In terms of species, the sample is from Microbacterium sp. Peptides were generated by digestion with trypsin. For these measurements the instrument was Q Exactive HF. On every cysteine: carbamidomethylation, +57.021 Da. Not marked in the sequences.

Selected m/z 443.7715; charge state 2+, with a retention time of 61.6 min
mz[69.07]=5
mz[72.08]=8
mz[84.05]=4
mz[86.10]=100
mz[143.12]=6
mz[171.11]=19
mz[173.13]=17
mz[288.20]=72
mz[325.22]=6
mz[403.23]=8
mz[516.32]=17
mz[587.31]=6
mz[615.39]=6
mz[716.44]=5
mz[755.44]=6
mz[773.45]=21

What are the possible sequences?
* IGTVIDLR: 99%

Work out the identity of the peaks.
288.20 y2, 403.23 y3, 516.32 y4, 615.39 y5, 716.44 y6, 773.45 y7, 171.11 b2, 755.44 y7-H2O, 143.12 a2, 72.08 immonium V, 86.10 immonium L/I

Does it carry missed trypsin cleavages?
None were missed.

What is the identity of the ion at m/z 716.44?
The peak at m/z 716.44 is y6: the last 6 residues (TVIDLR), charge 1+.